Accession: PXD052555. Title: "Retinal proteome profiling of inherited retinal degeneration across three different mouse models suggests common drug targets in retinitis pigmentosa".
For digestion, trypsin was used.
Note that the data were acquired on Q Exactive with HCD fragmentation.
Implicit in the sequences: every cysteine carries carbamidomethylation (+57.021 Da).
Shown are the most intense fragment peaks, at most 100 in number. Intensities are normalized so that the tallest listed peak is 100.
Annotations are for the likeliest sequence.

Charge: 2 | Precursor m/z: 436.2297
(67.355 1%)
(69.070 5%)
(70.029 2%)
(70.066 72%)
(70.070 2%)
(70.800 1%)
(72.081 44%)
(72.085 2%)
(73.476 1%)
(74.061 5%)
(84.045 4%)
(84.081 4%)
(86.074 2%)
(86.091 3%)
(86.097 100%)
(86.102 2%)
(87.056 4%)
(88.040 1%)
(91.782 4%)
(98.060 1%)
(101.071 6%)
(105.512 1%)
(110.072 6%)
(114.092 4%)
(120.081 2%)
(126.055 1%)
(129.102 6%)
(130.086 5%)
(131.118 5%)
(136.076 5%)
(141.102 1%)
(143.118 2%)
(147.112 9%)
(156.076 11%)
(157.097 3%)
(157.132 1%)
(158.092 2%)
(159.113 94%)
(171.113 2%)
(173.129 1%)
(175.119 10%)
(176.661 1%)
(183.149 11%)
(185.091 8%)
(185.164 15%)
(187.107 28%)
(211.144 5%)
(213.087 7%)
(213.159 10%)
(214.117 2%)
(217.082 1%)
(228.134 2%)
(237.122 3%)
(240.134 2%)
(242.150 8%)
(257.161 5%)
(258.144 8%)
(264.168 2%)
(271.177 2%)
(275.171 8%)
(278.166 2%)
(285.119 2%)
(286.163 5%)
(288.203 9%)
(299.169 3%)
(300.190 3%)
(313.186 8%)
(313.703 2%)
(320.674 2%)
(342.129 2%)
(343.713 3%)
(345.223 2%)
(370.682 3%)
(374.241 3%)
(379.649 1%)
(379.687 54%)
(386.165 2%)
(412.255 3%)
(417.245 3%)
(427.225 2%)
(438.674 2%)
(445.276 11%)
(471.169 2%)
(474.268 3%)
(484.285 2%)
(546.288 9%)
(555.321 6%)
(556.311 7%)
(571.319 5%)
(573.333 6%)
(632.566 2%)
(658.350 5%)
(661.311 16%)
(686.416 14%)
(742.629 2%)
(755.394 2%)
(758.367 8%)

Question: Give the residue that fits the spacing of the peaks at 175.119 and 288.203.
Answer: The observed gap, 113.084, agrees with the residue mass of leucine or isoleucine (L/I), 113.084.

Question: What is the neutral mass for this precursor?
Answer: The m/z less the proton mass (1.00728), all multiplied by 2, is 870.445 Da.

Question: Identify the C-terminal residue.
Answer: Arginine (R)

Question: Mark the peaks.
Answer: y1 = 175.12, y2 = 288.20, y3 = 417.25, y4 = 546.29, y5 = 661.31, y6 = 758.37, y6++ = 379.69, b2 = 211.14, y1-NH3 = 158.09, y2-NH3 = 271.18, y6-H2O++ = 370.68, a2 = 183.15, parent-H2O++ = 427.23, int. PDE = 342.13, int. PDEE = 471.17, Imm-P = 70.07, Imm-E-H2O = 84.05, Imm-L/I = 86.10, Imm-D = 88.04

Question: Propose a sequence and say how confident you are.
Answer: IPDEELR [0.99]
Probably co-isolated: SVLQAVQK/2 at m/z 436.76, with y1 = 147.11, b2 = 187.11, y2 = 275.17, b3 = 300.19, y3 = 374.24, y4 = 445.28, y5 = 573.33, y6 = 686.42